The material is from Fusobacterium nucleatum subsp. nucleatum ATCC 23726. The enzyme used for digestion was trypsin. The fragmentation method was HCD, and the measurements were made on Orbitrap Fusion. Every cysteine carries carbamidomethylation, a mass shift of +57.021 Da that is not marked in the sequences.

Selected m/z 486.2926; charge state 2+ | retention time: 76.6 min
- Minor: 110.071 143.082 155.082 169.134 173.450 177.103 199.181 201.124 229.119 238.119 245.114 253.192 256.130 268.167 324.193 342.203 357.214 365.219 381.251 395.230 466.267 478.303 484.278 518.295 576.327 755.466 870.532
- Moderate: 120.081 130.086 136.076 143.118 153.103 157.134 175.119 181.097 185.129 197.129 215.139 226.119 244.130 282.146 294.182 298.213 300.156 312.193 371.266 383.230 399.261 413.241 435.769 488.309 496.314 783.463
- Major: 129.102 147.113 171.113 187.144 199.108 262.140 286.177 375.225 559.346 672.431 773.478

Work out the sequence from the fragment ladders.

The precursor appears at m/z 486.2926 with charge 2+; its neutral mass is 970.571 Da.

The y ions, taken from the C-terminus, build up from water plus a proton (19.018):
y1 147.113: +128.095 = K
y2 262.140: +115.027 = D
y3 375.225: +113.085 = L/I
y4 488.309: +113.084 = L/I
y5 559.346: +71.037 = A
y6 672.431: +113.085 = L/I
y7 773.478: +101.047 = T
y8 870.532: +97.054 = P
The gap from the last y ion to the whole peptide (MH+) is 101.05, which corresponds to T

Reading the b ions from the N-terminus, with a proton (1.007) as the start:
b2 199.108: +198.101 = a mass that would fit P + T
b3 300.156: +101.048 = T
b4 413.241: +113.085 = L/I
b5 484.278: +71.037 = A

Answer: the peptide is TPTIAILDK, with calculated mass 970.570 Da. Note that the steps do not separate L from I.

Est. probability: 99%
Fragment matches:
mz,ion
129.102,y1-H2O
130.086,y1-NH3
147.113,y1
157.134,internal IA-CO
171.113,a2
181.097,b2-H2O
185.129,internal IA
187.144,internal TI-CO
197.129,internal TI-H2O
199.108,b2
201.124,internal LD-CO
215.139,internal TI
229.119,internal LD
244.130,y2-H2O
245.114,y2-NH3
262.140,y2
268.167,internal TIA-H2O
282.146,b3-H2O
286.177,internal TIA
294.182,internal PTI-H2O
298.213,internal IAI
300.156,b3
312.193,internal PTI
342.203,internal ILD
357.214,y3-H2O
375.225,y3
383.230,internal PTIA
395.230,b4-H2O
399.261,internal TIAI
413.241,b4
435.769,y8 2+
466.267,b5-H2O
484.278,b5
488.309,y4
496.314,internal PTIAI
559.346,y5
672.431,y6
755.466,y7-H2O
773.478,y7
870.532,y8